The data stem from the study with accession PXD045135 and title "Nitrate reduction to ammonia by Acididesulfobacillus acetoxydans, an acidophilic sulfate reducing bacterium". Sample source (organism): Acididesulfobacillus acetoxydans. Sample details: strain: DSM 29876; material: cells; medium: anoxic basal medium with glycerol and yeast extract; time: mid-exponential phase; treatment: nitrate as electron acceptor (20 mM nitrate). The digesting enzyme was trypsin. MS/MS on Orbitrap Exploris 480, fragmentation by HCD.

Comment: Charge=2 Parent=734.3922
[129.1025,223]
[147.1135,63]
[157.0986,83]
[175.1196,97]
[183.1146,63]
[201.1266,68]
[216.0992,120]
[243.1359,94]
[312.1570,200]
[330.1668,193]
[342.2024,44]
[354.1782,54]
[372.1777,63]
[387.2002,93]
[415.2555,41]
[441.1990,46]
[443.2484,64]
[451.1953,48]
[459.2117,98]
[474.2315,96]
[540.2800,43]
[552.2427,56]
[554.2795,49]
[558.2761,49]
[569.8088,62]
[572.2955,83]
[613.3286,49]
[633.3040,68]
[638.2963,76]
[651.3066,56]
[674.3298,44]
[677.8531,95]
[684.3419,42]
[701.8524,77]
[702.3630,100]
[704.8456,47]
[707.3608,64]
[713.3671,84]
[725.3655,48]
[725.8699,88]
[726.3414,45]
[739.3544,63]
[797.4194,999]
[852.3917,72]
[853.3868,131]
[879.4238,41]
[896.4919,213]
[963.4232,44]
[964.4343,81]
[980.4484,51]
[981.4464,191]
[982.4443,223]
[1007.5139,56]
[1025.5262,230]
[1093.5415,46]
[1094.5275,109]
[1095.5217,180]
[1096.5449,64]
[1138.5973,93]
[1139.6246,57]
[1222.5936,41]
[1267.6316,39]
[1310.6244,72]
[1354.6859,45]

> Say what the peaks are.
797.4194 y7, 1025.5262 y9, 129.1025 y1-H2O, 896.4919 y8, 312.1570 b3-H2O, 330.1668 b3, 459.2117 internal-SELE, 677.8531 y12²⁺, 243.1359 internal-EL, 1138.5973 y10, 725.8699 prec-NH3²⁺, 572.2955 b5, 201.1266 b2, 443.2484 b4, 183.1146 b2-H2O, 147.1135 y1, 372.1777 internal-ELE, 569.8088 y10²⁺, 1007.5139 y9-H2O, 552.2427 internal-PSHET, 651.3066 internal-PSHETV, 554.2795 b5-H2O, 613.3286 y5, 451.1953 internal-PSHE, 1354.6859 y12, 342.2024 internal-LEV, 1222.5936 b11, 415.2555 a4, 1267.6316 y11

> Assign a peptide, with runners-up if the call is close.
LSELEVPSHETVK 0.99

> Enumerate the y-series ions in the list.
y1, y5, y7, y8, y9, y10, y11 and y12.